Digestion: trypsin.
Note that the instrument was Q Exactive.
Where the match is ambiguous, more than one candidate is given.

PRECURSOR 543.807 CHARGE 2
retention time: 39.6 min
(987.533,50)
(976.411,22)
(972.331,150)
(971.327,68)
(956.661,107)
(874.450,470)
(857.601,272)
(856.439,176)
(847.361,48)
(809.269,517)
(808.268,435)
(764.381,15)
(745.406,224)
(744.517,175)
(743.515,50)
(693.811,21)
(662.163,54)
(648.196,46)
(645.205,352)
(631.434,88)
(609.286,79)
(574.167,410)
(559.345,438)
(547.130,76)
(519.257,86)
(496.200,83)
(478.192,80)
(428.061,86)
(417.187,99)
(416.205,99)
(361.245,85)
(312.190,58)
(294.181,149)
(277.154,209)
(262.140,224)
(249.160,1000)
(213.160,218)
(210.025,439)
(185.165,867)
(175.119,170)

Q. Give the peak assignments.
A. 361.245 y3 +ITK; 559.345 y5 +PT; 745.406 y7 +GE; 874.450 y8 +E; 987.533 y9 +I; 213.160 b2 +VI; 856.439 y8-H2O; 185.165 a2; 294.181 internal PTI-H2O; 312.190 internal PTI

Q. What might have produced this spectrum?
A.
- VIEGEPTITK	high, 85%